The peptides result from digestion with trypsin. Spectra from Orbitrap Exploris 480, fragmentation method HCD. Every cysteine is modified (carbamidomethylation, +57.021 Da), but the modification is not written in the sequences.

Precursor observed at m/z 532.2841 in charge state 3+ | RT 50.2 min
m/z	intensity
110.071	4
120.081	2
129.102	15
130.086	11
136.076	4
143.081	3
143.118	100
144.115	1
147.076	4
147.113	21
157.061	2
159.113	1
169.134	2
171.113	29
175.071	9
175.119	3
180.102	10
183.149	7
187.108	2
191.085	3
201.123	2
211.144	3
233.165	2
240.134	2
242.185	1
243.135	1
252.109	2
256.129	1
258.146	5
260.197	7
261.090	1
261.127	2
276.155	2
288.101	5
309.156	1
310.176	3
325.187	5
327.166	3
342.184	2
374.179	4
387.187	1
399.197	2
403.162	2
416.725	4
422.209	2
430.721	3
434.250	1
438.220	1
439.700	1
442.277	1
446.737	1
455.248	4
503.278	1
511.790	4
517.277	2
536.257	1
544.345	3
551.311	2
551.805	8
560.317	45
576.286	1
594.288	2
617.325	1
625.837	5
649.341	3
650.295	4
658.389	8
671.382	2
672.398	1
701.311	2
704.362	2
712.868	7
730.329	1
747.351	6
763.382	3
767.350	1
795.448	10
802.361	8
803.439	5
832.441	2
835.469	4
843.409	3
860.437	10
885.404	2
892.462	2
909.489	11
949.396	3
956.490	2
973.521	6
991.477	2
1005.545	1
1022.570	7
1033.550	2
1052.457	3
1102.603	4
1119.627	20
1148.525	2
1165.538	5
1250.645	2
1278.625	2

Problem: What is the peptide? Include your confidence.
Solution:
* AVSSMPLNHNGNLIK (very high)

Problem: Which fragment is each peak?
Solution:
110.071	Imm-H
129.102	y1-H2O
130.086	y1-NH3
143.118	a2
147.076	int. SS-CO
147.113	y1
157.061	int. SS-H2O
159.113	int. VS-CO
171.113	b2
175.071	int. SS
183.149	int. PL-CO
187.108	int. VS
211.144	int. PL
240.134	b3-H2O
242.185	y2-H2O
252.109	int. NH
258.146	b3
260.197	y2
325.187	int. PLN
327.166	b4-H2O
342.184	int. MPL
399.197	int. NGNL
403.162	int. SSMP
446.737	y8-NH3(2+)
455.248	y8(2+)
503.278	y9-NH3(2+)
511.790	y9(2+)
544.345	y5
551.805	y10-NH3(2+)
560.317	y10(2+)
576.286	int. PLNHN
617.325	y11-NH3(2+)
625.837	y11(2+)
658.389	y6
704.362	y13-NH3(2+)
712.868	y13(2+)
795.448	y7
892.462	y8-NH3
909.489	y8
1005.545	y9-NH3
1022.570	y9
1102.603	y10-NH3
1119.627	y10

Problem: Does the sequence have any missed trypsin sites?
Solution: None were missed.